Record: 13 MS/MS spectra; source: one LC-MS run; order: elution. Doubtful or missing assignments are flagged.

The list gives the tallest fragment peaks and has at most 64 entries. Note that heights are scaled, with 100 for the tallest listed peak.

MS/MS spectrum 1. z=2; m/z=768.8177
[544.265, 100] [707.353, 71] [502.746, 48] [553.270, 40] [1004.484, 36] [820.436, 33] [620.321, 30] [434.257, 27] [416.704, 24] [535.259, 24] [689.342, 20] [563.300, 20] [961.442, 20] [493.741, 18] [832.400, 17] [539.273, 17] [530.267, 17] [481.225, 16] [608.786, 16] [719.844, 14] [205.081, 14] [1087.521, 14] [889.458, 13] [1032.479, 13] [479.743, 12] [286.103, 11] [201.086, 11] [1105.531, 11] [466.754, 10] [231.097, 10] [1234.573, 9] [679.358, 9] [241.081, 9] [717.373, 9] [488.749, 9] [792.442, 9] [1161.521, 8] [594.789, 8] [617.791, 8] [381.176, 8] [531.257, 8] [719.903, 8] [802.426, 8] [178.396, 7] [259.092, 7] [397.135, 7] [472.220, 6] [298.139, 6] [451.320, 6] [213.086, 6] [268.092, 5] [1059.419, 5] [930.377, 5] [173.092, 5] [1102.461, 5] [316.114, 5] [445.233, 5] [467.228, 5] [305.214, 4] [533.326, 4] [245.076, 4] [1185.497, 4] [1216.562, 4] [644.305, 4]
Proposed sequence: [TMTpro]-EEGSLS[Phospho]DTEAD
Assignment confidence: 0.99
Theoretical neutral mass: 1535.6201 Da; Intensity explained: 35%; Protein's organism: Homo sapiens; Stretches of unproven order: S6-D7, T8-E9, A10-D11
Ions assigned: 707.353 (b4); 1004.484 (b7-H3PO4); 820.436 (b5); 620.321 (b3); 434.257 (b1); 689.342 (b4-H2O); 563.300 (b2); 205.081 (y2); 889.458 (b6-H3PO4); 1105.531 (b8-H3PO4); 1234.573 (b9-H3PO4); 679.358 (a4); 792.442 (a5); 802.426 (b5-H2O); 1102.461 (b7); 316.114 (y3-H2O); 305.214 (intact tag); 1185.497 (b8-H2O)

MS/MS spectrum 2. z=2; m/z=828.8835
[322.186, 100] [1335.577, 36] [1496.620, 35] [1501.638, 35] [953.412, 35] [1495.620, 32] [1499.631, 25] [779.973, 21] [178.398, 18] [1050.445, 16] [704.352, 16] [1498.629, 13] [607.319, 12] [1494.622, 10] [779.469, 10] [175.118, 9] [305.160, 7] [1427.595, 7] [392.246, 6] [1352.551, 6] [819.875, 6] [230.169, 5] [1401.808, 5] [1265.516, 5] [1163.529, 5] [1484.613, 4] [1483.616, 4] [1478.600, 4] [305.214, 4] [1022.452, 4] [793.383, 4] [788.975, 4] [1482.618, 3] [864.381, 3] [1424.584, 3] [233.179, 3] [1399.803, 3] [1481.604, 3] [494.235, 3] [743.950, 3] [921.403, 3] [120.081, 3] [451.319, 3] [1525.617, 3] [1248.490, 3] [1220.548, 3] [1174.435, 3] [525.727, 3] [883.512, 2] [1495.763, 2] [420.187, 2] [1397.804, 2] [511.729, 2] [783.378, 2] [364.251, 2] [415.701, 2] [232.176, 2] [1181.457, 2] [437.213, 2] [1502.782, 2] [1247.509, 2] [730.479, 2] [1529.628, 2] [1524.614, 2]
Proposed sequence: [TMTpro]-SQS[Dehydrated]DC[Carbamidomethyl]GELGDFR
Assignment confidence: 0.90
Theoretical neutral mass: 1655.7534 Da; Intensity explained: 50%; Protein's organism: Homo sapiens; Stretches of unproven order: Q2-D4
Ions assigned: 322.186 (y2); 1335.577 (b10); 953.412 (y8); 1050.445 (b7); 704.352 (b4); 607.319 (y5); 175.118 (y1); 305.160 (y2-NH3); 392.246 (b1); 819.875 (precursor-H2O 2+); 1265.516 (y11); 1163.529 (b8); 305.214 (intact tag); 1022.452 (a7); 793.383 (y7); 864.381 (b5); 494.235 (y4); 921.403 (b6); 120.081 (F immonium); 1248.490 (y11-NH3); 1220.548 (b9); 420.187 (y3-NH3); 364.251 (a1); 437.213 (y3); 1247.509 (y11-H2O)

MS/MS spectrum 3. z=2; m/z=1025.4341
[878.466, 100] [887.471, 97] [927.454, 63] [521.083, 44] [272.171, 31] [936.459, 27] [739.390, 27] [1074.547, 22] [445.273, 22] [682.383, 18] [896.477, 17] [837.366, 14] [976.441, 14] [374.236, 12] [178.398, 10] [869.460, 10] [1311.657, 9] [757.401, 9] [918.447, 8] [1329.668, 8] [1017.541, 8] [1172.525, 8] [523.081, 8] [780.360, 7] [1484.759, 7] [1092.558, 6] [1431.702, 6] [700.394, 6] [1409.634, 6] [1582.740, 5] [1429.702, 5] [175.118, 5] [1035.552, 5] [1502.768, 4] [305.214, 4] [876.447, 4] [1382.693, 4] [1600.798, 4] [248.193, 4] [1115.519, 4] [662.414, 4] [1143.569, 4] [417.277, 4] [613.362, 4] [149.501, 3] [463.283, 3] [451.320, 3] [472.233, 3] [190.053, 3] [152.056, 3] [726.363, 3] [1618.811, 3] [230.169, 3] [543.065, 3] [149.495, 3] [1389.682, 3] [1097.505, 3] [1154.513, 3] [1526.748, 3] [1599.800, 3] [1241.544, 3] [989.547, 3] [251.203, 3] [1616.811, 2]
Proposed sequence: [TMTpro]-S[Phospho]APAS[Phospho]PTHPGLMS[Phospho]PR
Assignment confidence: 0.99
Theoretical neutral mass: 2048.8518 Da; Intensity explained: 25%; Protein's organism: Homo sapiens; Stretches of unproven order: S1-S5, P6-H8, P9-S13
Ions assigned: 272.171 (y2); 739.390 (y7-H3PO4); 1074.547 (y10-H3PO4); 445.273 (b2-H3PO4); 837.366 (y7); 976.441 (precursor-H3PO4 2+); 1172.525 (y10); 780.360 (b5-H3PO4); 1409.634 (y13-H3PO4); 175.118 (y1); 305.214 (intact tag); 876.447 (y8-H3PO4); 1382.693 (b11-H3PO4); 1115.519 (b8-H3PO4); 613.362 (b4-H3PO4); 472.233 (y4-H3PO4); 1154.513 (y10-H2O); 1241.544 (y11-H3PO4)

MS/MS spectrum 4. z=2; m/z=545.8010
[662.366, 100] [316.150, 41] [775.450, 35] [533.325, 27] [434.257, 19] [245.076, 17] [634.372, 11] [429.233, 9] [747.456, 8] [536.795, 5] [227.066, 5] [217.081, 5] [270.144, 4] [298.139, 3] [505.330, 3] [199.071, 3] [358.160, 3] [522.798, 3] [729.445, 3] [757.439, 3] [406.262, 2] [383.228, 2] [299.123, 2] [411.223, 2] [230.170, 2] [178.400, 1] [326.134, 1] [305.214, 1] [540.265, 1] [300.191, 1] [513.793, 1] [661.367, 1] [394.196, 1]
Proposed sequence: [TMTpro]-EVELVS[Dehydrated]E
Assignment confidence: 0.85
Could also be: [TMTpro]-EVELVSE[Dehydrated], 0.05
These differ only in where the modification sits.
Theoretical neutral mass: 1089.5878 Da; Intensity explained: 85%; Protein's organism: Homo sapiens; Stretches of unproven order: S6-E7
Ions assigned for the first candidate: 662.366 (b3); 316.150 (y3); 775.450 (b4); 533.325 (b2); 434.257 (b1); 634.372 (a3); 429.233 (y4); 747.456 (a4); 536.795 (precursor-H2O 2+); 217.081 (y2); 298.139 (y3-H2O); 505.330 (a2); 199.071 (y2-H2O); 757.439 (b4-H2O); 406.262 (a1); 411.223 (y4-H2O); 305.214 (intact tag); 540.265 (y5-H2O)

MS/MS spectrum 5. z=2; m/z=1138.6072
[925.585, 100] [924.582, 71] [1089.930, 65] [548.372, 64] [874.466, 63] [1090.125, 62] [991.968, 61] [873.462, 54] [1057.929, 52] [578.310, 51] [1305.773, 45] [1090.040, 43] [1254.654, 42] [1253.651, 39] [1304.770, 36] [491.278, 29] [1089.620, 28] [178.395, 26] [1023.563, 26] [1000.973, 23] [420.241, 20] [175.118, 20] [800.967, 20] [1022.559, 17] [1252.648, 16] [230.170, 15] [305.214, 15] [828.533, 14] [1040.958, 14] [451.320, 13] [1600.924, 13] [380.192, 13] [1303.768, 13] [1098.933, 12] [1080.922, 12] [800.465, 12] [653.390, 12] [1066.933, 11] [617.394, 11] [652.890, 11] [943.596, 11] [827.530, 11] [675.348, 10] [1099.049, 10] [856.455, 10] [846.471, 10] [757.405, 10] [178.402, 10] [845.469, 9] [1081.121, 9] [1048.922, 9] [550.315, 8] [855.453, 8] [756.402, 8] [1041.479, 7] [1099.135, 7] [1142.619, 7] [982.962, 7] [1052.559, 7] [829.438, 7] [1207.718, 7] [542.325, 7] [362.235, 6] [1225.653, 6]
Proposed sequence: [TMTpro]-GESPPTPPGQPPIS[Phospho]PK[TMTpro] isolated at M+2
Assignment confidence: 0.99
Theoretical neutral mass: 2273.1954 Da; Intensity explained: 54%; Protein's organism: Homo sapiens; Stretches of unproven order: P4-T6, P7-Q10, P11-S14
Ions assigned: 925.585 (y6-H3PO4 isotope); 924.582 (y6-H3PO4); 548.372 (y2); 874.466 (b6 isotope); 873.462 (b6); 578.310 (b3); 1305.773 (y10-H3PO4 2nd isotope); 1254.654 (b10 2nd isotope); 1253.651 (b10 isotope); 1304.770 (y10-H3PO4 isotope); 491.278 (b2); 1023.563 (y6 isotope); 1022.559 (y6); 1252.648 (b10); 305.214 (intact tag); 828.533 (y5-H3PO4 isotope); 451.320 (y1); 380.192 (PPGQ internal); 1303.768 (y10-H3PO4); 617.394 (y3-H3PO4); 827.530 (y5-H3PO4); 856.455 (b6-H2O isotope); 846.471 (a6 isotope); 845.469 (a6); 550.315 (a3); 855.453 (b6-H2O); 362.235 (b1)

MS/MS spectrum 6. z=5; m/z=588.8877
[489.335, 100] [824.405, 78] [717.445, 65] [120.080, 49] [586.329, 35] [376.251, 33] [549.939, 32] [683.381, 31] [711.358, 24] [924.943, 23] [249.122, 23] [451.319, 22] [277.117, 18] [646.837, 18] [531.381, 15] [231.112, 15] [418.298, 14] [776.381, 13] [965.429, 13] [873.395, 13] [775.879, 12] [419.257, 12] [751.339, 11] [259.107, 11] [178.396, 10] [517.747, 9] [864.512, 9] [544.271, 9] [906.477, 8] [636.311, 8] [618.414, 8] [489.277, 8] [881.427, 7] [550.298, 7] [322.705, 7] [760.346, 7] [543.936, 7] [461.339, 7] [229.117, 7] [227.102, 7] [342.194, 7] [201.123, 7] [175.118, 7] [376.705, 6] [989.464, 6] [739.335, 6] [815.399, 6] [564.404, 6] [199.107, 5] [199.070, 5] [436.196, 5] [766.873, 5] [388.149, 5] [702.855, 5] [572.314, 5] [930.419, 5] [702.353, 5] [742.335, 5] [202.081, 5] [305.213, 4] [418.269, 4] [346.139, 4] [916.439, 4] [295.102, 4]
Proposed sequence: [TMTpro]-ALVEFESNPEETREPGS[Phospho]PPSVQR isolated at M+1
Assignment confidence: 0.99
Theoretical neutral mass: 2938.4034 Da; Intensity explained: 72%; Protein's organism: Homo sapiens; Stretches of unproven order: V3-E4, E6-S7, P9-E10, E11-S17, S20-Q22
Ions assigned: 489.335 (b2); 824.405 (y15-H3PO4 2+); 717.445 (b4); 120.080 (F immonium); 586.329 (y5); 376.251 (b1); 683.381 (y6); 711.358 (y13-H3PO4 2+); 924.943 (y17-H3PO4 2+); 249.122 (EF-CO internal); 277.117 (EF internal); 646.837 (y12-H3PO4 2+); 776.381 (y14-H3PO4 2+ isotope); 873.395 (y15 2+); 775.879 (y14-H3PO4 2+); 751.339 (y13-H2O 2+); 259.107 (EF-H2O internal); 864.512 (b5); 906.477 (y9-H3PO4); 489.277 (y4); 881.427 (y16-H3PO4 2+); 760.346 (y13 2+); 461.339 (a2); 229.117 (VE internal); 227.102 (PE internal); 342.194 (y6 2+); 201.123 (VE-CO internal); 175.118 (y1); 376.705 (y7-H3PO4 2+); 989.464 (y18-H3PO4 2+); 199.107 (PE-CO internal); 930.419 (y16 2+); 742.335 (PEETRE internal); 202.081 (SN internal); 305.213 (intact tag)

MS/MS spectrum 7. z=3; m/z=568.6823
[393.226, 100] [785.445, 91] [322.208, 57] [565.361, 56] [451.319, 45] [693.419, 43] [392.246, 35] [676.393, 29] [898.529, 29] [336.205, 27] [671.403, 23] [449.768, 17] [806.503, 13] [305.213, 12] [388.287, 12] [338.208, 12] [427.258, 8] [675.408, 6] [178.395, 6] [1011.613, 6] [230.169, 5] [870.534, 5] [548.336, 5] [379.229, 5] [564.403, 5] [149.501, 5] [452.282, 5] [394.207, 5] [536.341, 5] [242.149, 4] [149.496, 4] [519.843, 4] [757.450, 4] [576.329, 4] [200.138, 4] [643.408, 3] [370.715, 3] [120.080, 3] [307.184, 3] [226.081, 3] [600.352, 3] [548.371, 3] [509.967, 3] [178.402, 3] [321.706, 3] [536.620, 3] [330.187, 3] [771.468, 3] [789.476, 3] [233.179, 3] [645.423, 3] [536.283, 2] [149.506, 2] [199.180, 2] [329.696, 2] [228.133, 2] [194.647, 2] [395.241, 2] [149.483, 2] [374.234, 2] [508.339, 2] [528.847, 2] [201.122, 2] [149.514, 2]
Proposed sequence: [TMTpro]-SPS[Dehydrated]LNLLQNK[TMTpro]
Assignment confidence: 0.60
Ions assigned: 785.445 (b5); 565.361 (y2); 451.319 (y1); 693.419 (y3); 392.246 (b1); 676.393 (y3-NH3); 898.529 (b6); 671.403 (b4); 806.503 (y4); 305.213 (intact tag); 675.408 (y3-H2O); 1011.613 (b7); 870.534 (a6); 548.336 (y2-NH3); 394.207 (PS[Dehydrated]LN internal); 242.149 (LQ internal); 757.450 (a5); 200.138 (LN-CO internal); 643.408 (a4); 789.476 (y4-NH3); 228.133 (LN internal); 395.241 (y4-NH3 2+)

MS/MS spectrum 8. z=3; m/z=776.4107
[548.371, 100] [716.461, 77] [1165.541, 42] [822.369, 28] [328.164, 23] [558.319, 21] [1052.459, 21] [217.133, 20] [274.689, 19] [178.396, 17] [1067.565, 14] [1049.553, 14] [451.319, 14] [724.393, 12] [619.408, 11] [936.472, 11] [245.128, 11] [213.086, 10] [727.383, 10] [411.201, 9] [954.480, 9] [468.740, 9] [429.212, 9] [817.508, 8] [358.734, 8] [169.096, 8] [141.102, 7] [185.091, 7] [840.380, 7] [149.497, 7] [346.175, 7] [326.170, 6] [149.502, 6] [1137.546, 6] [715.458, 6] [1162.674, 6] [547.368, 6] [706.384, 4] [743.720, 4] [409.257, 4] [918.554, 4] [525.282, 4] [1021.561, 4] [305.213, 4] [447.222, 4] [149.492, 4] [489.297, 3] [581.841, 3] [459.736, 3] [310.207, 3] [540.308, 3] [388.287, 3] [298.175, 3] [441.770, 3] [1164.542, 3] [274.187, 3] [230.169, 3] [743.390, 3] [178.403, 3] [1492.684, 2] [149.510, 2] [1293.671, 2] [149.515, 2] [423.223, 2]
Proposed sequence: [TMTpro]-PSS[Phospho]PSPDLPFTTPAPK[TMTpro]
Assignment confidence: 0.95
Theoretical neutral mass: 2326.2107 Da; Intensity explained: 75%; Protein's organism: Homo sapiens; Stretches of unproven order: P1-S2, S3-S5, P6-D7, P9-F10
Ions assigned: 548.371 (y2); 716.461 (y4); 1165.541 (b8); 822.369 (b5-H2O); 328.164 (PFT-H2O internal); 558.319 (b3-H3PO4); 1052.459 (b7); 217.133 (PF-CO internal); 274.689 (y2 2+); 1067.565 (b8-H3PO4); 451.319 (y1); 619.408 (y3); 245.128 (PF internal); 213.086 (PD internal); 954.480 (b7-H3PO4); 817.508 (y5); 358.734 (y4 2+); 169.096 (PA internal); 141.102 (PA-CO internal); 185.091 (PS internal); 840.380 (b5); 346.175 (PFT internal); 326.170 (PDL internal); 1137.546 (a8); 1162.674 (y8); 409.257 (y5 2+); 918.554 (y6); 305.213 (intact tag); 447.222 (PFTT internal); 489.297 (b2); 581.841 (y8 2+); 310.207 (y3 2+); 423.223 (PDLP internal)

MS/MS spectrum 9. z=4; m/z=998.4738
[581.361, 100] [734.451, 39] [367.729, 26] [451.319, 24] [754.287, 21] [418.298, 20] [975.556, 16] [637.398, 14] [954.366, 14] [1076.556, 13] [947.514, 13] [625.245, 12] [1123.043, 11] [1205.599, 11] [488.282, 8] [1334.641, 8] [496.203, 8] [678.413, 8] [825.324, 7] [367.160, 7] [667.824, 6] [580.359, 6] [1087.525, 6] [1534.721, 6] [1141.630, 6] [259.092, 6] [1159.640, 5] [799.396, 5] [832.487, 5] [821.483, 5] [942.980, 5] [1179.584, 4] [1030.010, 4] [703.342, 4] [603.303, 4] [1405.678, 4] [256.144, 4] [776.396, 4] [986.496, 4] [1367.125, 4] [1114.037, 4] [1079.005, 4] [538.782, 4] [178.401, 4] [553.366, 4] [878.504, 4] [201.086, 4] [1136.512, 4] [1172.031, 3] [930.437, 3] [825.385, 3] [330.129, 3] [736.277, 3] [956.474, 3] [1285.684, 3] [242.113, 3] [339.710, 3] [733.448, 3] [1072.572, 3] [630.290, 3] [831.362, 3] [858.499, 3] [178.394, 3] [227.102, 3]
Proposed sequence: [TMTpro]-LYPPGDEEEAELADSSGLYHEGS[Phospho]PSPGSPWK[TMTpro] isolated at M+1
Assignment confidence: 0.95
Could also be: [TMTpro]-LYPPGDEEEAELADSSGLYHEGSPS[Phospho]PGSPWK[TMTpro] isolated at M+1, 0.05
These differ only in where the modification sits.
Theoretical neutral mass: 3988.8541 Da; Intensity explained: 79%; Protein's organism: Homo sapiens; Stretches of unproven order: P4-G5, S15-Y19, H20-S23, P24-S25
Ions assigned for the first candidate: 581.361 (b2); 734.451 (y3); 367.729 (y3 2+); 451.319 (y1); 418.298 (b1); 975.556 (y6); 637.398 (y2); 1076.556 (b7); 947.514 (b6); 625.245 (PPGDEE internal); 1123.043 (y19-H3PO4 2+); 1205.599 (b8); 488.282 (y6 2+); 1334.641 (b9); 496.203 (PPGDE internal); 678.413 (b3); 367.160 (PPGD internal); 1087.525 (y18-H3PO4 2+); 1534.721 (b11); 1141.630 (y8-H2O); 259.092 (EE internal); 1159.640 (y8); 832.487 (b5); 821.483 (y4); 942.980 (y15-H3PO4 2+); 1179.584 (y20-H3PO4 2+); 1030.010 (y17-H3PO4 2+); 1405.678 (b10); 776.396 (y12-H3PO4 2+); 986.496 (y16-H3PO4 2+); 1367.125 (b23-H3PO4 2+); 1079.005 (y17 2+); 553.366 (a2); 878.504 (y5); 201.086 (EA internal); 1136.512 (y18 2+); 1172.031 (y19 2+); 825.385 (y12 2+); 330.129 (EEA internal); 1285.684 (y10-H3PO4); 242.113 (SPG internal)

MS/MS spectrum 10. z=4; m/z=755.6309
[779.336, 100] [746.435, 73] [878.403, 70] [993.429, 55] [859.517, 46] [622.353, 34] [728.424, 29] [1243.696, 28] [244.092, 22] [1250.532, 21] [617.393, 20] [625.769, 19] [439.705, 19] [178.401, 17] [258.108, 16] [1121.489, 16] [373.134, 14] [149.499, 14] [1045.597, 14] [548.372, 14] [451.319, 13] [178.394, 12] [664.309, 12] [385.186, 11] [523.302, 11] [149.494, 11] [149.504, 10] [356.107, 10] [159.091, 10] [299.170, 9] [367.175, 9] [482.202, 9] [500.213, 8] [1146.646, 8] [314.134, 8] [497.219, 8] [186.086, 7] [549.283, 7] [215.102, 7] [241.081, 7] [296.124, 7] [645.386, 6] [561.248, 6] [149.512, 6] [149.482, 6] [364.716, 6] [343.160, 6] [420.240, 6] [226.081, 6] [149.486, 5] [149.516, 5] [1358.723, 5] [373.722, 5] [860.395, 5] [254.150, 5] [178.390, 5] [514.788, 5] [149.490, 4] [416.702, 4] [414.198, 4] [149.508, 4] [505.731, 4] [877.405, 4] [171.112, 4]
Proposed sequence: [TMTpro]-DEDDVDQELANIDPTWIES[Dehydrated]PK[TMTpro]
Assignment confidence: 0.90
Theoretical neutral mass: 3018.4955 Da; Intensity explained: 78%; Protein's organism: Homo sapiens; Stretches of unproven order: L9-I12
Ions assigned: 779.336 (b4); 746.435 (y4); 878.403 (b5); 993.429 (b6); 859.517 (y5); 622.353 (y8 2+); 728.424 (y4-H2O); 1243.696 (y8); 244.092 (DQ internal); 1250.532 (b8); 617.393 (y3); 258.108 (QE internal); 1121.489 (b7); 373.134 (DQE internal); 1045.597 (y6); 548.372 (y2); 451.319 (y1); 664.309 (b3); 385.186 (PTW internal); 523.302 (y6 2+); 159.091 (W immonium); 299.170 (LAN internal); 367.175 (PTW-H2O internal); 500.213 (DPTW internal); 1146.646 (y7); 314.134 (DPT internal); 186.086 (AN internal); 549.283 (b2); 215.102 (DV internal); 296.124 (ES[Dehydrated]P internal); 364.716 (y4-H2O 2+); 343.160 (VDQ internal); 420.240 (b1); 1358.723 (y9); 373.722 (y4 2+); 860.395 (b5-H2O); 514.788 (y6-NH3 2+); 414.198 (ANID internal)

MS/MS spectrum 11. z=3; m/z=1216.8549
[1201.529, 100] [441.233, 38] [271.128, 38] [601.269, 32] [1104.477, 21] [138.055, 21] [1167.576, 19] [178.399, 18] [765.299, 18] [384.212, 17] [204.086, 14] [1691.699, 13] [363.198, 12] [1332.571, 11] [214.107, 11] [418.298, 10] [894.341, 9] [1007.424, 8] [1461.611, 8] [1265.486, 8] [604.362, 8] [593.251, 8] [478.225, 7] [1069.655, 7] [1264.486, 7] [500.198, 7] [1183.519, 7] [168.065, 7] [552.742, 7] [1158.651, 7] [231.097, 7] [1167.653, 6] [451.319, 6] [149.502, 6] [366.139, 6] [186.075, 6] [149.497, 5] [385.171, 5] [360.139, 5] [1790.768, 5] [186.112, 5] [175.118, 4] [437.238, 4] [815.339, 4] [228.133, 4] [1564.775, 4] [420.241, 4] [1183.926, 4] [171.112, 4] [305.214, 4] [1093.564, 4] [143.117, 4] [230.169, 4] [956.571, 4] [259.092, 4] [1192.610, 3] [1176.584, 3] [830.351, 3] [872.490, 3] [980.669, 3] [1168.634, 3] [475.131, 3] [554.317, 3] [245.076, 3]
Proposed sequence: [TMTpro]-GIDEDDPT[Phospho]ADDTSAAVTEEMPPLEGDDDTSR
Assignment confidence: 0.50
Could also be: [TMTpro]-GIDEDDPTADDTS[Phospho]AAVTEEMPPLEGDDDTSR, 0.25; [TMTpro]-GIDEDDPTADDT[Phospho]SAAVTEEMPPLEGDDDTSR, 0.15
These differ only in where the modification sits.
Protein's organism: Homo sapiens
Ions assigned for the first candidate: 1201.529 (y11); 601.269 (y11 2+); 1104.477 (y10); 765.299 (y7); 1691.699 (y15); 363.198 (y3); 1332.571 (y12); 894.341 (y8); 1007.424 (y9); 1461.611 (y13); 593.251 (y5); 478.225 (y4); 1183.519 (y11-H2O); 552.742 (y10 2+); 231.097 (TE internal); 360.139 (TEE internal); 1790.768 (y16); 175.118 (y1); 437.238 (PPLE internal); 171.112 (AV internal); 305.214 (intact tag); 143.117 (AV-CO internal); 259.092 (EE internal); 475.131 (DEDD internal); 245.076 (DE internal)

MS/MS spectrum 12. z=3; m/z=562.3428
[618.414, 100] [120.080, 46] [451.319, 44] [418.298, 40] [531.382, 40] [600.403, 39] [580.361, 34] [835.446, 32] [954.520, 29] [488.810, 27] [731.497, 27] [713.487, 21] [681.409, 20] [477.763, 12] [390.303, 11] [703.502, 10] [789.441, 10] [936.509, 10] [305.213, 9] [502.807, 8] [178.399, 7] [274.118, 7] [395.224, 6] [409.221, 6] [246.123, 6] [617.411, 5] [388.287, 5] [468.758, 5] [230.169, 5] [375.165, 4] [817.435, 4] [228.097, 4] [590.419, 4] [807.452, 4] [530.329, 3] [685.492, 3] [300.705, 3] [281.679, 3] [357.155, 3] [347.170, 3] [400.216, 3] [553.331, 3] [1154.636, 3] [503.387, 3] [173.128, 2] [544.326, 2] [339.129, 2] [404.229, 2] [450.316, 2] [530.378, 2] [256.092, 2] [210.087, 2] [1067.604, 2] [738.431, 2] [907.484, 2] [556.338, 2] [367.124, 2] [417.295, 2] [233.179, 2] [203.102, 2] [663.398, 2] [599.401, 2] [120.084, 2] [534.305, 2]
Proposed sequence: [TMTpro]-IISIFS[Dehydrated]GTEK[TMTpro]
Assignment confidence: 0.90
Theoretical neutral mass: 1684.0057 Da; Intensity explained: 79%; Protein's organism: Homo sapiens; Stretches of unproven order: none
Ions assigned: 618.414 (b3); 120.080 (F immonium); 451.319 (y1); 418.298 (b1); 531.382 (b2); 600.403 (b3-H2O); 580.361 (y2); 954.520 (y6); 731.497 (b4); 713.487 (b4-H2O); 681.409 (y3); 477.763 (y6 2+); 390.303 (a1); 703.502 (a4); 789.441 (y5-H2O); 936.509 (y6-H2O); 305.213 (intact tag); 274.118 (FS[Dehydrated]G internal); 395.224 (y5-H2O 2+); 468.758 (y6-H2O 2+); 375.165 (FS[Dehydrated]GT internal); 228.097 (S[Dehydrated]GT internal); 590.419 (a3); 807.452 (y5); 281.679 (y2-H2O 2+); 1154.636 (y8); 503.387 (a2); 404.229 (y5 2+); 210.087 (S[Dehydrated]GT-H2O internal); 1067.604 (y7); 738.431 (y4); 556.338 (precursor-H2O 3+); 663.398 (y3-H2O); 534.305 (y7 2+)

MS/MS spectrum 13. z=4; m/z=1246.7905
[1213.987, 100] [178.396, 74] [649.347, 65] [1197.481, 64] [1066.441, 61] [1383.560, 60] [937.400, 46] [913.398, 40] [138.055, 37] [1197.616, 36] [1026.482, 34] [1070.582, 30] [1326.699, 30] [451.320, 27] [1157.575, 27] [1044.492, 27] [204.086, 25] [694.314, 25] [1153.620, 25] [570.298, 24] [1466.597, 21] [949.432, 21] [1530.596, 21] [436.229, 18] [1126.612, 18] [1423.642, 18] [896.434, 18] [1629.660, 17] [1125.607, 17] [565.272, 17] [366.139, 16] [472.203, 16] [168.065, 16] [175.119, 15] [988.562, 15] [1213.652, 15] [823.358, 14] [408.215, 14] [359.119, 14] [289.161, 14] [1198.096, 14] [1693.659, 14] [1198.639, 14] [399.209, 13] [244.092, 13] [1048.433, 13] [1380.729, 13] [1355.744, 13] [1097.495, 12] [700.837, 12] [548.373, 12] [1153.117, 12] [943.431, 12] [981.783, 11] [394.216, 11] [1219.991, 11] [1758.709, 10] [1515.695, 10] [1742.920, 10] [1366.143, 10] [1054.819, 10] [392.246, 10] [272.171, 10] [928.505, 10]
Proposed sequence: [TMTpro]-SSTS[Phospho]PSIINEDVIINGHSHEDDNPFAEYM[Oxidation]WMENEEEFNR isolated at M+1
Assignment confidence: 0.60
Could also be: [TMTpro]-SS[Phospho]TSPSIINEDVIINGHSHEDDNPFAEYM[Oxidation]WMENEEEFNR isolated at M+1, 0.20; [TMTpro]-SST[Phospho]SPSIINEDVIINGHSHEDDNPFAEYM[Oxidation]WMENEEEFNR isolated at M+1, 0.15
These differ only in where the modification sits.
Protein's organism: Homo sapiens
Ions assigned for the first candidate: 649.347 (b4-H3PO4); 1197.481 (y9); 1066.441 (y8); 1383.560 (y10); 937.400 (y7); 913.398 (b6-H2O); 1026.482 (b7-H2O); 1157.575 (b8); 1044.492 (b7); 694.314 (y5); 1466.597 (y11-CH4SO); 949.432 (b23 3+); 1530.596 (y11); 436.229 (y3); 1423.642 (b23 2+); 1629.660 (y12-CH4SO); 565.272 (y4); 472.203 (INED internal); 175.119 (y1); 823.358 (y6); 359.119 (NED internal); 289.161 (y2); 1693.659 (y12); 244.092 (NE internal); 1048.433 (y8-H2O); 1097.495 (b27 3+); 981.783 (b24 3+); 1758.709 (y13-CH4SO); 1515.695 (b11); 392.246 (b1)

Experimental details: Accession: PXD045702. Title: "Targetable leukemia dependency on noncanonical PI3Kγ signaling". The origin of the sample is Homo sapiens. Experimental condition: extract: phosphopeptide enrichment (Fe-NTA). Protease: trypsin. The instrument in this experiment was Orbitrap Fusion Lumos; ions were fragmented by HCD.